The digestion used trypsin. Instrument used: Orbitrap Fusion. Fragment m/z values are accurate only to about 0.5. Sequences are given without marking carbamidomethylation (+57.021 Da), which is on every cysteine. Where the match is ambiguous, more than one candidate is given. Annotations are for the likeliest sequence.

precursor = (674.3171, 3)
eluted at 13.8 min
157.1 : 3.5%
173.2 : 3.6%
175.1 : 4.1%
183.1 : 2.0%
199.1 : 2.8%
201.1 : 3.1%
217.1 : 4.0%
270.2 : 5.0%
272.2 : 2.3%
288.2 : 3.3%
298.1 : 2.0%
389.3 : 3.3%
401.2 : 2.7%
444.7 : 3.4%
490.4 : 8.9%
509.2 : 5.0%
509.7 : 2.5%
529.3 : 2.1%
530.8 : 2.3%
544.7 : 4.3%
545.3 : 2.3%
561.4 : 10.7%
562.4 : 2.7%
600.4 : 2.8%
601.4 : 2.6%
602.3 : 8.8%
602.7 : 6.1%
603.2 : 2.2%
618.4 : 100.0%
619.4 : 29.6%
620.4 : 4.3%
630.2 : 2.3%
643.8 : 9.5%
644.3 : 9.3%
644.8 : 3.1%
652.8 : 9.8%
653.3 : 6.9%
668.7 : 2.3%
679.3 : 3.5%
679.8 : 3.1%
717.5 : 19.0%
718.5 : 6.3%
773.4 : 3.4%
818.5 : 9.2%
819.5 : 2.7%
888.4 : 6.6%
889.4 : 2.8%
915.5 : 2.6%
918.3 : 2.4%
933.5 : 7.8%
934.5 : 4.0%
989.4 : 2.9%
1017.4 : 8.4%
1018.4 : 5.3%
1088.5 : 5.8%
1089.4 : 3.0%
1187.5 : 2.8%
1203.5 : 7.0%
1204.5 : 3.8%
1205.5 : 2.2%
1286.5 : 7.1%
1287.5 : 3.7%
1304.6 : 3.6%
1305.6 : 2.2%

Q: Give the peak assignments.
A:
| m/z | ion |
|---|---|
| 175.1 | y1 +R |
| 288.2 | y2 +L |
| 389.3 | y3 +T |
| 490.4 | y4 +T |
| 561.4 | y5 +A |
| 618.4 | y6 +G |
| 717.5 | y7 +V |
| 818.5 | y8 +T |
| 933.5 | y9 +D |
| 272.2 | b3 +VGD |
| 401.2 | b4 +E |
| 529.3 | b5 +K |
| 773.4 | b7 +DE |
| 888.4 | b8 +D |
| 444.7 | b8++ |
| 1017.4 | b9 +E |
| 509.2 | b9++ |
| 1088.5 | b10 +A |
| 544.7 | b10++ |
| 1203.5 | b11 +D |
| 602.3 | b11++ |
| 1304.6 | b12 +T |
| 652.8 | b12++ |
| 600.4 | y6-H2O |
| 1286.5 | b12-H2O |
| 643.8 | b12-H2O++ |
| 562.4 | y5 isotope |
| 619.4 | y6 isotope |
| 718.5 | y7 isotope |
| 819.5 | y8 isotope |
| 889.4 | b8 isotope |
| 934.5 | y9 isotope |
| 1018.4 | b9 isotope |
| 1089.4 | b10 isotope |
| 1204.5 | b11 isotope |
| 1305.6 | b12 isotope |

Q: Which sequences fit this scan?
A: VGDEKDEDEADTVGATTLR
P(correct): 99%

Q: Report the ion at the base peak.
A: The ion observed at m/z 618.4 is y6. It represents the last 6 residues (GATTLR), charge 1+.

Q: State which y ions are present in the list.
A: y1, y2, y3, y4, y5, y6, y7, y8 and y9.

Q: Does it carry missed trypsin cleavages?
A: 1 altogether: after K5.

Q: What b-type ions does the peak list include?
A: b3, b4, b5, b7, b8, b9, b10, b11 and b12.